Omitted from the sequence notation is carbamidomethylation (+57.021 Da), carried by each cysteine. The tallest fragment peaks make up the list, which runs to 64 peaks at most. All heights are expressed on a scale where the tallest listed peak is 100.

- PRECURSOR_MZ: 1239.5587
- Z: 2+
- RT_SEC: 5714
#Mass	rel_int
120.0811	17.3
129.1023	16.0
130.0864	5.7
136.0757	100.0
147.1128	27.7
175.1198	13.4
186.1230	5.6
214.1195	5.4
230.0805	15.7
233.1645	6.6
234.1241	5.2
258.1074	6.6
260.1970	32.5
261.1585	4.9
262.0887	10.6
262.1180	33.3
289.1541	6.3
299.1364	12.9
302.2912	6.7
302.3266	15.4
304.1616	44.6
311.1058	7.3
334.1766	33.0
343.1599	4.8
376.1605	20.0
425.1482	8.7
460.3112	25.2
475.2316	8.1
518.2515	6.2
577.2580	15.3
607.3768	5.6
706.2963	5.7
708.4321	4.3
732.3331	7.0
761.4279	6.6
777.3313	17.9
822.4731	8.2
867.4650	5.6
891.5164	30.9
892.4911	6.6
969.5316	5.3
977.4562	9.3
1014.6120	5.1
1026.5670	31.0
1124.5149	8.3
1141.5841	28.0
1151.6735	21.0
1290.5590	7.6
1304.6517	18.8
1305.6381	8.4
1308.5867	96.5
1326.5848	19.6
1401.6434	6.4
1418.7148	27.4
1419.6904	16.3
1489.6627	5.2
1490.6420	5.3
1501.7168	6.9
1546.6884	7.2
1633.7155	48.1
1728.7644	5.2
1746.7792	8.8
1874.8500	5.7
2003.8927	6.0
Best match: NFNVEQISGYW[Oxidation]FSIAEASDER
Confidence in the match: fairly high, 90%
Competing matches: nothing close
Mods: oxidation on W11
Calculated mass: 2477.1135 Da
Precursor error: -4.3 ppm
Bond coverage: 16 of 20
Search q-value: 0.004
Protein's organism: Mus musculus
Stretches of unproven order: N1-F2, S13-I14, A17-D19
Fragment annotation:
- 136.08: immonium Y
- 1308.59: y(11)-18
- 1633.72: y(14)
- 304.16: y(2)
- 262.12: b(2)
- 376.16: b(3)
- 1326.58: y(11)
- 777.33: y(7)
- 120.08: immonium F
- 577.26: y(5)
- 175.12: y(1)
- 977.46: y(9)
- 1746.78: y(15)
- 1124.51: y(10)
- 475.23: b(4)
- 1546.69: y(13)
- 732.33: b(6)
- 258.11: int EQ
- 2003.89: y(17)
- 1874.85: y(16)
- 706.30: y(6)
- 186.12: int NV-28
- 214.12: int NV
- 1728.76: y(15)-18
- 1489.66: y(12)
- 234.12: a(2)
- 343.16: int NVE

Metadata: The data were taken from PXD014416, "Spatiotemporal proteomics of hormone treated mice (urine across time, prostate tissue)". The sample originates from Mus musculus. Sample conditions: material: urine; treatment: untreated (before hormone pellet); time: 0 weeks. The digestion used trypsin. The spectra come from Q Exactive, and fragmentation was by HCD.